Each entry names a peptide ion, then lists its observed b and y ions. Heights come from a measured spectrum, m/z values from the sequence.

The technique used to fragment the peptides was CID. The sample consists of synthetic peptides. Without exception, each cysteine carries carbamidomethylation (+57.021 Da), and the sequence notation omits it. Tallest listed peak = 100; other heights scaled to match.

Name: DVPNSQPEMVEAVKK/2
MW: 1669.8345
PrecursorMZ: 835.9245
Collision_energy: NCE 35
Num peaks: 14
445.313 1 y4
574.356 1 y5
623.329 2 y11++
641.289 2 b6
673.424 1 y6
728.877 100 y13++
778.411 13 y14++
804.465 2 y7
1030.560 24 y9
1158.619 2 y10
1245.651 3 y11
1359.694 1 y12
1396.641 1 b13
1456.746 2 y13

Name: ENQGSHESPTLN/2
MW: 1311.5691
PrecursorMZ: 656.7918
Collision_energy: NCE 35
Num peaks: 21
244.093 1 b2
246.145 8 y2
347.193 1 y3
372.151 2 b3
444.245 39 y4
471.220 2 y9++
516.205 12 b5
531.277 5 y5
534.223 9 b10++
535.249 5 y10++
590.765 100 b11++
592.271 4 y11++
782.306 5 b7
797.379 2 y7
869.338 31 b8
884.411 2 y8
941.432 5 y9
966.391 2 b9
1067.439 11 b10
1069.491 2 y10
1180.523 10 b11

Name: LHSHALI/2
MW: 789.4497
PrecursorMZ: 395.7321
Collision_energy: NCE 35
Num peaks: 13
132.102 7 y1
245.186 9 y2
251.150 12 b2
273.643 11 b5++
316.223 53 y3
330.185 100 b6++
338.182 3 b3
339.190 17 y6++
475.241 4 b4
540.314 13 y5
546.278 25 b5
659.362 25 b6
677.373 3 y6